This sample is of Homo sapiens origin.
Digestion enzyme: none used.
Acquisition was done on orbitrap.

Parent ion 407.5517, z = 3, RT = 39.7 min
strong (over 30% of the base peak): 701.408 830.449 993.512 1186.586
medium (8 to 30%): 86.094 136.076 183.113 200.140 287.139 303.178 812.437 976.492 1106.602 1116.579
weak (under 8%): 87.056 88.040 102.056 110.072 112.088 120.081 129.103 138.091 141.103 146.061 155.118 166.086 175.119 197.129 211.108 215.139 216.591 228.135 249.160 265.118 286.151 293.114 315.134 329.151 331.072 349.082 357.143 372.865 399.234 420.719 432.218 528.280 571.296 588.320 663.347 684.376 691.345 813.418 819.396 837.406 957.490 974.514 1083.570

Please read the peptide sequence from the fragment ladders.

The 3+ precursor at m/z 407.5517 corresponds to a neutral mass of 1219.633 Da.

y series read C-terminus first; origin at water plus a proton (19.018):
y1 175.119: +156.101 = R
y2 303.178: +128.059 = Q
y3 432.218: +129.040 = E
y4 588.320: +156.102 = R
y5 701.408: +113.088 = L/I
y6 830.449: +129.041 = E
y7 993.512: +163.063 = Y
y8 1106.602: +113.090 = L/I
Step from the last y ion to MH+: 114.04 = N

The match is the peptide NLYEIREQR. Its calculated mass is 1219.631 Da. The mass differences alone cannot distinguish L from I.

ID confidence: secure, 99%
Explained peaks: 993.512 y7, 830.449 y6, 701.408 y5, 200.140 a2, 1106.602 y8, 812.437 y6-H2O, 136.076 immonium Y, 303.178 y2, 976.492 y7-NH3, 175.119 y1, 588.320 y4, 87.056 a1, 684.376 y5-NH3, 813.418 y6-NH3, 293.114 internal-YE, 112.088 immonium R-NH3, 571.296 y4-NH3, 432.218 y3, 265.118 internal-YE-CO, 211.108 b2-NH3, 228.135 b2, 286.151 y2-NH3, 102.056 immonium E, 528.280 internal-EIRE, 399.234 internal-EIR